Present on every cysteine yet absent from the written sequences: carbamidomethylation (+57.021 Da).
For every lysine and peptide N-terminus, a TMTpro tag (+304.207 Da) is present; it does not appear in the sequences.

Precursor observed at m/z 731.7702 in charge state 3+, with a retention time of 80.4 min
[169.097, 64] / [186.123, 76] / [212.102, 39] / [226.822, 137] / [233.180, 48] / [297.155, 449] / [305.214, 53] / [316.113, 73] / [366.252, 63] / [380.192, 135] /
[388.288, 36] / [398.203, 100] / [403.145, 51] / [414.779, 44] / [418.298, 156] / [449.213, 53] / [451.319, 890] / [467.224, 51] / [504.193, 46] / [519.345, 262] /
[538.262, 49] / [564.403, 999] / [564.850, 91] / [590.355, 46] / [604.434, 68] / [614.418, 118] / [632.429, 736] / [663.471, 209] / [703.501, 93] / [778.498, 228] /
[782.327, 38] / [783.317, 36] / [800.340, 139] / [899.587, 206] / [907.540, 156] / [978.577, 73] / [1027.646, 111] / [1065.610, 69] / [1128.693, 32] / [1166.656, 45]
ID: LTIVPAQTSAEDVLK (confident, 99%)
Modified residues: only the fixed ones; Elemental formula: C86[13C]14H171N19[15N]4O30; Matched intensity: 81%; Cleavages seen: 12 of 14
Labelled peaks: 169.097 internal-PA, 297.155 internal-PAQ, 305.214 tag ion, 316.113 internal-AED, 398.203 internal-PAQT, 403.145 internal-SAED, 418.298 b1, 451.319 y1, 519.345 b2, 564.403 y2, 604.434 a3, 614.418 b3-H2O, 632.429 b3, 663.471 y3, 778.498 y4, 899.587 b6, 907.540 y5, 978.577 y6, 1027.646 b7, 1065.610 y7, 1128.693 b8, 1166.656 y8

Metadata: The digestion used trypsin. Mass spectrometer: Orbitrap Fusion Lumos.